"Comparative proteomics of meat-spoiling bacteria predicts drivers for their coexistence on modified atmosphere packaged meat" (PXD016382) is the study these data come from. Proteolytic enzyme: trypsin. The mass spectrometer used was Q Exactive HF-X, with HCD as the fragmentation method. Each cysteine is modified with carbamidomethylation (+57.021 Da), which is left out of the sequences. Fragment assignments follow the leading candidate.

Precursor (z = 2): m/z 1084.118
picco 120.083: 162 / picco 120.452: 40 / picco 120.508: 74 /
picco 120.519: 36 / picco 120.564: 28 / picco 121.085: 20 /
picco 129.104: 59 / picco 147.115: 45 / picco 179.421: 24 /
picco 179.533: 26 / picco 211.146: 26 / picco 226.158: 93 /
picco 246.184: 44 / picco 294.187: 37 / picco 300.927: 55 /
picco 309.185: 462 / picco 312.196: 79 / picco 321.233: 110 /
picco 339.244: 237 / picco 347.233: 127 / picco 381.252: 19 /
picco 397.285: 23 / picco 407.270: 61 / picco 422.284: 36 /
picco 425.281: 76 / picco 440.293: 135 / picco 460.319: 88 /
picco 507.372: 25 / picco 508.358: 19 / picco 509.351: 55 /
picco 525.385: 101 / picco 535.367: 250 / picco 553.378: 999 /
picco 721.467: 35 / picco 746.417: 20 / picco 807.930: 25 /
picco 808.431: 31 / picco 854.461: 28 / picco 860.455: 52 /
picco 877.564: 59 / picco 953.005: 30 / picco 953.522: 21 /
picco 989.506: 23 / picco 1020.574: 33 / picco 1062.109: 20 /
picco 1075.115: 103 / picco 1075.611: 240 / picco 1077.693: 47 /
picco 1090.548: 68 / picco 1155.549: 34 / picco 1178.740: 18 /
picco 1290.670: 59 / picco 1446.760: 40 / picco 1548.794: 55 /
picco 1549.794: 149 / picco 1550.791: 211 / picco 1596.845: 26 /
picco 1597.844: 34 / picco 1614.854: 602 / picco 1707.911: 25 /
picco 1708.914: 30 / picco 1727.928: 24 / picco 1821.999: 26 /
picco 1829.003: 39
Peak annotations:
y1: 147.115
y2: 246.184
y3: 347.233
y4: 460.319
y7: 746.417
y8: 860.455
y9: 989.506
y10: 1090.548
y12: 1290.670
y14: 1446.760
y16: 1614.854
y16(2+): 807.930
y17: 1727.928
y18: 1829.003
b2: 226.158
b3: 339.244
b4: 440.293
b5: 553.378
b7: 721.467
b9: 877.564
b12: 1178.740
b17: 1707.911
b17(2+): 854.461
y1-H2O: 129.104
y16-H2O: 1596.845
b3-H2O: 321.233
b4-H2O: 422.284
b5-H2O: 535.367
b19-NH3(2+): 953.005
a5: 525.385
precursor-H2O(2+): 1075.115
precursor-NH3(2+): 1075.611
internal-PI: 211.146
internal-PIT-H2O: 294.187
internal-PIT: 312.196
internal-PITI: 425.281
y16(2+) iso1: 808.431
y16-H2O iso1: 1597.844
b17 iso1: 1708.914
Proposed sequence: KPITIPAGVTVTENGNDITVK
Conf.: 99%
PTMs: none; Molecular formula: C95H163N25O32; Explained intensity: 71%; Bond coverage: 14 of 20; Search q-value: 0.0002; Order not fixed by the main ion series: K1-P2, P6-A7, G8-V9, T10-V11, G15-D17